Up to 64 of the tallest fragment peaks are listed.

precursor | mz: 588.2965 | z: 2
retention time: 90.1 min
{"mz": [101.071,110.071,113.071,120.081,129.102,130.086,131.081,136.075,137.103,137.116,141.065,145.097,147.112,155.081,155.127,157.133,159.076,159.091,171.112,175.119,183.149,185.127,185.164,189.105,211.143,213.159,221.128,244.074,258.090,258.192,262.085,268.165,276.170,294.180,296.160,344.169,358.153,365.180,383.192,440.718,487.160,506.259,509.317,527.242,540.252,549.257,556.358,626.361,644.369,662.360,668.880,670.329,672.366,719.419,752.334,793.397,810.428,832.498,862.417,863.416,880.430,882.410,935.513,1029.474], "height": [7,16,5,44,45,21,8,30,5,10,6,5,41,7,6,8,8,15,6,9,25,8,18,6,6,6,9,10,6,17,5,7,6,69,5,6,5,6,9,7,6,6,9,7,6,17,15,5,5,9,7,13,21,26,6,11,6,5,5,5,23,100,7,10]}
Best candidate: [-17.0265]-QAISMRPDFK
Match probability: 99%
Runners-up: none
Elemental formula: C52H82N14O15S
Theoretical neutral mass: 1174.5805 Da
Precursor error: -1.7 ppm
Explained intensity: 54%
Explained peaks: Q immonium (101.071) | F immonium (120.081) | y1-H2O (129.102) | y1-NH3 (130.086) | y1 (147.112) | a2 (155.081) | int AI-CO (157.133) | int AI (185.127) | a3 (268.165) | y2-H2O (276.170) | y2 (294.180) | b3 (296.160) | b4-H2O (365.180) | b4 (383.192) | y7²⁺ (440.718) | y4 (506.259) | y5 (662.360) | b6 (670.329) | y6 (793.397) | y7-H2O (862.417) | y7-H2O+i (863.416) | y7 (880.430) | b8 (882.410) | b9 (1029.474)

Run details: Sample from Homo sapiens. Experimental condition: material: cultured cells; method: SILAC triplex (light, medium, heavy), Q Exactive HCD DDA; mixed cell types: embryonic stem cells, embryonic stem cell-derived MSC, bone marrow-derived MSC; extract: nuclear protein fraction; fraction: 12. Cleavage enzyme: trypsin. The peptide ions were fragmented by HCD.